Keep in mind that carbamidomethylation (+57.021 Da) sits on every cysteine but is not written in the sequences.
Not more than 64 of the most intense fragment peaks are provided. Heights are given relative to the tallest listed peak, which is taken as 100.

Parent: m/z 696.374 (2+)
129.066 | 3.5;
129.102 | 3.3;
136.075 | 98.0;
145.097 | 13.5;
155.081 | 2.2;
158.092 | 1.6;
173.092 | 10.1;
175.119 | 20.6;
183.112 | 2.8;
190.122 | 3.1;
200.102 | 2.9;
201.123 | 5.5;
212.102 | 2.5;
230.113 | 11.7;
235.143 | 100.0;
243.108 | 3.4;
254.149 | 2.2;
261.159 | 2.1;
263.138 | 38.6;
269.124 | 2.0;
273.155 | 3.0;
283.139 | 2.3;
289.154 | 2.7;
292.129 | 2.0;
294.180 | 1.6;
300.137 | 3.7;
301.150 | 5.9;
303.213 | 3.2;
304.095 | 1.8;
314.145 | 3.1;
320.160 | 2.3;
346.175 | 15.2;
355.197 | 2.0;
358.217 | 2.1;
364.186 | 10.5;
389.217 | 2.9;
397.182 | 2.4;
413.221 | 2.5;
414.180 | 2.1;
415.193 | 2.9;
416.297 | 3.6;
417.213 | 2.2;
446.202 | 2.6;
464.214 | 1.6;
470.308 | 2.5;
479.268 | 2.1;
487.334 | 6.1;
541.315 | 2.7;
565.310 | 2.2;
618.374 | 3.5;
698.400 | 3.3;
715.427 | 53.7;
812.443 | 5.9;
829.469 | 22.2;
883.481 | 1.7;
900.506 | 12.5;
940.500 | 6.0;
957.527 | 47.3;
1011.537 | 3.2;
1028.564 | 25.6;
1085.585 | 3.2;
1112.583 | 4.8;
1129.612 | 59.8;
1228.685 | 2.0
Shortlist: {"YVTAGANPMALKR": 0.99}
PTMs: none
Elemental formula: C61H102N18O17S
Backbone bonds with an ion: 12 of 12
Species: Kuenenia stuttgartiensis
Stretches of unproven order: none
Fragment matches:
129.066 | 3.5 [int AG];
129.102 | 3.3 [?];
136.075 | 98.0 [immonium Y];
145.097 | 13.5 [int TA-CO];
155.081 | 2.2 [int TA-H2O];
158.092 | 1.6 [y(1)-NH3];
173.092 | 10.1 [int TA];
175.119 | 20.6 [y(1)];
183.112 | 2.8 [int VT-H2O];
190.122 | 3.1 [?];
200.102 | 2.9 [int AGA];
201.123 | 5.5 [int VT];
212.102 | 2.5 [int NP];
230.113 | 11.7 [int TAG];
235.143 | 100.0 [a(2)];
243.108 | 3.4 [int GAN];
254.149 | 2.2 [?];
261.159 | 2.1 [?];
263.138 | 38.6 [b(2)];
269.124 | 2.0 [?];
273.155 | 3.0 [?];
283.139 | 2.3 [int ANP];
289.154 | 2.7 [?];
292.129 | 2.0 [?];
294.180 | 1.6 [?];
300.137 | 3.7 [int PMA];
301.150 | 5.9 [int TAGA];
303.213 | 3.2 [y(2)];
304.095 | 1.8 [?];
314.145 | 3.1 [int AGAN];
320.160 | 2.3 [?];
346.175 | 15.2 [b(3)-H2O];
355.197 | 2.0 [?];
358.217 | 2.1 [y(6)++];
364.186 | 10.5 [b(3)];
389.217 | 2.9 [?];
397.182 | 2.4 [?];
413.221 | 2.5 [int PMAL];
414.180 | 2.1 [int ANPM];
415.193 | 2.9 [?];
416.297 | 3.6 [y(3)];
417.213 | 2.2 [b(4)-H2O];
446.202 | 2.6 [?];
464.214 | 1.6 [?];
470.308 | 2.5 [y(4)-NH3];
479.268 | 2.1 [y(9)++];
487.334 | 6.1 [y(4)];
541.315 | 2.7 [int PMALK];
565.310 | 2.2 [y(11)++];
618.374 | 3.5 [y(5)];
698.400 | 3.3 [y(6)-NH3];
715.427 | 53.7 [y(6)];
812.443 | 5.9 [y(7)-NH3];
829.469 | 22.2 [y(7)];
883.481 | 1.7 [y(8)-NH3];
900.506 | 12.5 [y(8)];
940.500 | 6.0 [y(9)-NH3];
957.527 | 47.3 [y(9)];
1011.537 | 3.2 [y(10)-NH3];
1028.564 | 25.6 [y(10)];
1085.585 | 3.2 [?];
1112.583 | 4.8 [y(11)-NH3];
1129.612 | 59.8 [y(11)];
1228.685 | 2.0 [y(12)]

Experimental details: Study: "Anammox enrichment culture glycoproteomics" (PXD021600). The study's record names Candidatus Kuenenia stuttgartensis and Candidatus Brocadia sapporoensis. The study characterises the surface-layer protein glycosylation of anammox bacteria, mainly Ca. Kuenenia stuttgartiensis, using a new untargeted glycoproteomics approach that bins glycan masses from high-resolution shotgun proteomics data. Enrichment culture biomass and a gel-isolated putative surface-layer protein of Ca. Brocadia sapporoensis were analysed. Recorded for this sample: material: enrichment culture biomass. The peptides come from proteins digested with trypsin. Recorded with HCD fragmentation (instrument: Q Exactive).